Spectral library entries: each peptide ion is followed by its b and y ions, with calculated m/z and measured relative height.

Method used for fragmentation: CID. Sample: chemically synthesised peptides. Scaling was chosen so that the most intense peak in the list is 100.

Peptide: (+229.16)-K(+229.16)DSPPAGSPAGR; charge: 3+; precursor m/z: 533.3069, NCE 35
1. 351.731 (100.0) <b2++>
2. 395.247 (28.0) <b3++>
3. 896.458 (25.0) <y10>
4. 506.246 (24.0) <y11++>
5. 712.374 (24.0) <y8>
6. 405.217 (16.0) <y9++>
7. 809.426 (14.0) <y9>
8. 599.845 (9.0) <b8++>
9. 443.774 (7.0) <b4++>
10. 544.284 (6.0) <y6>
11. 492.300 (5.0) <b5++>
12. 683.890 (5.0) <b10++>
13. 702.455 (5.0) <b2>
14. 789.487 (5.0) <b3>
15. 175.119 (4.0) <y1>
16. 356.690 (4.0) <y8++>
17. 400.230 (4.0) <y4>
18. 487.262 (4.0) <y5>
19. 556.329 (4.0) <b7++>
20. 587.428 (4.0) <b1>
21. 615.321 (4.0) <y7>
22. 294.218 (3.0) <b1++>
23. 303.178 (3.0) <y3>
24. 648.372 (2.0) <b9++>
25. 272.646 (1.0) <y6++>
26. 448.733 (1.0) <y10++>

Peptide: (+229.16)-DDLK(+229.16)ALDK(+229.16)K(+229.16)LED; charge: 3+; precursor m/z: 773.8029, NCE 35
1. 545.847 (100.0) <y5++>
2. 930.566 (74.2) <b4>
3. 615.361 (69.3) <b7++>
4. 659.903 (45.2) <y7++>
5. 1229.714 (43.5) <b7>
6. 988.106 (35.5) <y11++>
7. 1090.687 (35.5) <y5>
8. 460.224 (27.4) <b2>
9. 874.050 (11.3) <y9++>
10. 345.197 (9.7) <b1>
11. 603.361 (9.7) <y6++>
12. 557.847 (8.1) <b6++>
13. 695.421 (8.1) <y8++>
14. 733.429 (8.1) <y4>
15. 501.305 (6.5) <b5++>
16. 793.990 (6.5) <b8++>
17. 1001.603 (6.5) <b5>
18. 1205.714 (6.5) <y6>
19. 465.787 (4.8) <b4++>
20. 573.308 (4.8) <b3>
21. 1389.835 (4.8) <y8>
22. 1114.687 (3.2) <b6>
23. 1318.798 (3.2) <y7>
24. 1029.161 (1.6) <b10++>

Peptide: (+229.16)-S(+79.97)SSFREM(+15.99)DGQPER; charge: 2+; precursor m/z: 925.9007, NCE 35
1. 586.294 (100.0) <y5>
2. 1265.507 (45.0) <b8>
3. 848.357 (10.0) <y7>
4. 727.820 (8.0) <y12++>
5. 874.402 (7.0) <b5>
6. 838.845 (4.0) <b12++>
7. 1676.682 (4.0) <b12>
8. 401.214 (3.0) <y3>
9. 701.321 (3.0) <y6>
10. 977.399 (3.0) <y8>
11. 529.273 (2.0) <y4>
12. 684.304 (2.0) <y11++>
13. 718.301 (2.0) <b4>
14. 1003.445 (2.0) <b6>
15. 1450.587 (2.0) <b10>
16. 1454.633 (2.0) <y12>
17. 1150.480 (1.0) <b7>

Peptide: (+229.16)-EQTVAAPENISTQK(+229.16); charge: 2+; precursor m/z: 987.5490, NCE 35
1. 1145.636 (100.0) <y8>
2. 829.462 (79.0) <b6>
3. 758.425 (68.0) <b5>
4. 1287.711 (43.0) <y10>
5. 687.387 (40.0) <b4>
6. 1216.673 (37.0) <y9>
7. 588.319 (20.0) <b3>
8. 919.541 (18.0) <y6>
9. 692.414 (16.0) <y4>
10. 487.271 (14.0) <b2>
11. 605.382 (11.0) <y3>
12. 1386.779 (8.0) <y11>
13. 1487.827 (8.0) <y12>
14. 359.213 (7.0) <b1>
15. 376.276 (7.0) <y1>
16. 805.498 (7.0) <y5>
17. 1169.600 (7.0) <b9>
18. 1055.557 (6.0) <b8>
19. 1282.684 (6.0) <b10>
20. 504.334 (5.0) <y2>
21. 1598.822 (5.0) <b13>
22. 1615.885 (4.0) <y13>
23. 1048.584 (3.0) <y7>
24. 1369.716 (3.0) <b11>
25. 644.359 (2.0) <y10++>
26. 1470.764 (1.0) <b12>

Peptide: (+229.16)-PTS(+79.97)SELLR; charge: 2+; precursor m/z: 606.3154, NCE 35
1. 617.362 (100.0) <y5>
2. 401.287 (62.0) <y3>
3. 1037.512 (37.0) <b7>
4. 811.344 (35.0) <b5>
5. 924.428 (22.0) <b6>
6. 530.330 (21.0) <y4>
7. 288.203 (19.0) <y2>
8. 784.360 (13.0) <y6>
9. 428.271 (12.0) <b2>
10. 175.119 (11.0) <y1>
11. 885.408 (8.0) <y7>
12. 595.269 (6.0) <b3>
13. 682.301 (2.0) <b4>
14. 443.208 (1.0) <y7++>

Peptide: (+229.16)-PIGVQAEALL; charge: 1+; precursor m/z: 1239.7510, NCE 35
1. 995.572 (100.0) <b8>
2. 924.535 (93.0) <b7>
3. 1108.656 (83.7) <b9>
4. 724.456 (53.5) <b5>
5. 795.493 (46.5) <b6>
6. 596.397 (44.2) <b4>
7. 497.328 (39.5) <b3>
8. 440.307 (23.3) <b2>
9. 644.361 (16.3) <y6>
10. 913.535 (2.3) <y9>

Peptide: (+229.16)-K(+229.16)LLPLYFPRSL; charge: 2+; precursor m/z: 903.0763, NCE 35
1. 992.556 (100.0) <y8>
2. 813.596 (92.7) <b3>
3. 700.512 (81.8) <b2>
4. 587.428 (67.3) <b1>
5. 1218.724 (49.1) <y10>
6. 1333.865 (47.3) <b7>
7. 837.529 (45.5) <b10++>
8. 593.902 (40.0) <b6++>
9. 794.013 (40.0) <b9++>
10. 1186.796 (36.4) <b6>
11. 1105.641 (34.5) <y9>
12. 667.436 (23.6) <b7++>
13. 512.370 (21.8) <b5++>
14. 1023.733 (21.8) <b5>
15. 472.288 (16.4) <y4>
16. 619.356 (14.6) <y5>
17. 782.420 (12.7) <y6>
18. 715.962 (3.6) <b8++>
19. 895.504 (1.8) <y7>

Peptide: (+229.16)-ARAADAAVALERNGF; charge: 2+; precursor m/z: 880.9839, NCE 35
1. 1047.558 (100.0) <y10>
2. 714.410 (91.0) <b5>
3. 712.912 (13.0) <b12++>
4. 798.444 (13.0) <b14++>
5. 1268.716 (11.0) <b11>
6. 493.252 (10.0) <y4>
7. 1304.659 (6.0) <y13>
8. 634.862 (5.0) <b11++>
9. 806.416 (5.0) <y7>
10. 955.552 (5.0) <b8>
11. 1026.589 (5.0) <b9>
12. 513.798 (4.0) <b9++>
13. 617.315 (4.0) <y12++>
14. 735.378 (4.0) <y6>
15. 769.934 (4.0) <b13++>
16. 1139.673 (4.0) <b10>
17. 457.308 (3.0) <b2>
18. 570.340 (3.0) <b10++>
19. 599.383 (3.0) <b4>
20. 785.447 (3.0) <b6>
21. 856.484 (3.0) <b7>
22. 976.521 (3.0) <y9>
23. 1162.585 (3.0) <y11>
24. 1233.622 (3.0) <y12>
25. 478.280 (2.0) <b8++>
26. 730.884 (2.0) <y14++>
27. 905.484 (2.0) <y8>
28. 301.207 (1.0) <b1>
29. 428.746 (1.0) <b7++>
30. 528.346 (1.0) <b3>
31. 622.294 (1.0) <y5>

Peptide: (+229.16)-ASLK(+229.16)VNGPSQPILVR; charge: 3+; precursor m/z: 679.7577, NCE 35
1. 720.932 (100.0) <b10++>
2. 536.350 (67.0) <b6++>
3. 882.543 (55.3) <b13++>
4. 932.077 (54.2) <b14++>
5. 825.517 (48.9) <y13++>
6. 564.861 (45.8) <b7++>
7. 429.794 (43.6) <b4++>
8. 479.328 (39.4) <b5++>
9. 597.408 (33.0) <y5>
10. 966.573 (27.7) <y9>
11. 869.033 (25.5) <y14++>
12. 909.552 (25.5) <y8>
13. 769.459 (20.2) <b11++>
14. 1080.616 (19.2) <y10>
15. 812.499 (13.8) <y7>
16. 768.975 (11.7) <y12++>
17. 388.239 (10.6) <b2>
18. 1179.684 (9.6) <y11>
19. 301.207 (8.5) <b1>
20. 501.323 (8.5) <b3>
21. 656.903 (8.5) <b9++>
22. 613.387 (7.4) <b8++>
23. 274.187 (5.3) <y2>
24. 387.271 (5.3) <y3>
25. 500.355 (5.3) <y4>
26. 858.581 (5.3) <b4>
27. 1128.714 (5.3) <b7>
28. 455.279 (3.2) <y8++>
29. 725.467 (3.2) <y6>
30. 1071.693 (3.2) <b6>
31. 1440.858 (3.2) <b10>
32. 483.790 (2.1) <y9++>
33. 957.650 (2.1) <b5>
34. 299.208 (1.1) <y5++>
35. 540.812 (1.1) <y10++>

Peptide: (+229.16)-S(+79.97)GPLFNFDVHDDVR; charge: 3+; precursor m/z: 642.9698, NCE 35
1. 827.361 (100.0) <b12++>
2. 274.187 (42.0) <y2>
3. 664.327 (12.0) <b4>
4. 769.848 (12.0) <b11++>
5. 855.396 (10.0) <y7>
6. 811.395 (8.0) <b5>
7. 504.241 (6.0) <y4>
8. 712.334 (6.0) <b10++>
9. 370.688 (5.0) <y6++>
10. 558.757 (5.0) <y9++>
11. 740.369 (5.0) <y6>
12. 925.438 (5.0) <b6>
13. 1187.534 (5.0) <b8>
14. 321.154 (4.0) <y5++>
15. 389.214 (4.0) <y3>
16. 397.169 (3.0) <b1>
17. 428.201 (3.0) <y7++>
18. 632.291 (3.0) <y10++>
19. 765.870 (3.0) <y13++>
20. 1002.464 (3.0) <y8>
21. 1286.602 (3.0) <b9>
22. 501.736 (2.0) <y8++>
23. 551.243 (2.0) <b3>
24. 737.360 (2.0) <y12++>
25. 876.895 (2.0) <b13++>
26. 1072.507 (2.0) <b7>
27. 1116.507 (2.0) <y9>
28. 454.190 (1.0) <b2>

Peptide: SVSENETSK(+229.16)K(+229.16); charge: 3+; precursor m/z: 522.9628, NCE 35
1. 461.310 (100.0) <y4++>
2. 690.890 (58.0) <y8++>
3. 376.276 (34.0) <y1>
4. 582.853 (30.0) <y6++>
5. 596.306 (24.0) <b9++>
6. 410.786 (21.0) <y3++>
7. 647.374 (12.0) <y7++>
8. 367.270 (11.0) <y2++>
9. 187.108 (5.0) <b2>
10. 646.268 (4.0) <b6>
11. 403.182 (3.0) <b4>
12. 274.140 (2.0) <b3>
13. 747.316 (2.0) <b7>

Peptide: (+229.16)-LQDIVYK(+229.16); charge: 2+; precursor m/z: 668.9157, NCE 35
1. 586.340 (100.0) <b3>
2. 751.492 (75.0) <y4>
3. 638.407 (42.0) <y3>
4. 539.339 (36.0) <y2>
5. 798.492 (22.0) <b5>
6. 994.577 (21.0) <y6>
7. 699.424 (19.0) <b4>
8. 343.254 (17.0) <b1>
9. 376.276 (16.0) <y1>
10. 866.518 (16.0) <y5>
11. 471.313 (14.0) <b2>
12. 961.556 (11.0) <b6>
13. 497.792 (2.0) <y6++>

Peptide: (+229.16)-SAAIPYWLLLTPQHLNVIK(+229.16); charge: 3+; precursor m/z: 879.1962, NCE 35
1. 1177.725 (100.0) <y8>
2. 572.361 (64.0) <b4>
3. 589.366 (47.0) <y8++>
4. 832.477 (40.0) <b6>
5. 702.471 (36.0) <y4>
6. 815.555 (26.0) <y5>
7. 1278.773 (25.0) <y9>
8. 1131.640 (24.0) <b8>
9. 376.276 (21.0) <y1>
10. 489.360 (21.0) <y2>
11. 1458.856 (21.0) <b11>
12. 1018.556 (20.0) <b7>
13. 967.559 (19.0) <b15++>
14. 1032.614 (18.0) <y15++>
15. 1130.656 (17.0) <b18++>
16. 1244.724 (17.0) <b9>
17. 459.276 (15.0) <b3>
18. 952.614 (14.0) <y6>
19. 1357.808 (14.0) <b10>
20. 476.811 (13.0) <y6++>
21. 588.428 (10.0) <y3>
22. 639.890 (10.0) <y9++>
23. 1074.114 (9.0) <b17++>
24. 1391.857 (9.0) <y10>
25. 752.974 (7.0) <y11++>
26. 1024.580 (7.0) <b16++>
27. 911.017 (6.0) <b14++>
28. 1080.673 (5.0) <y7>
29. 388.239 (4.0) <b2>
30. 902.556 (4.0) <y13++>
31. 696.432 (3.0) <y10++>
32. 1504.941 (3.0) <y11>
33. 669.413 (2.0) <b5>
34. 1089.156 (2.0) <y16++>
35. 1160.193 (2.0) <y18++>
36. 1683.967 (2.0) <b13>
37. 317.202 (1.0) <b1>
38. 540.840 (1.0) <y7++>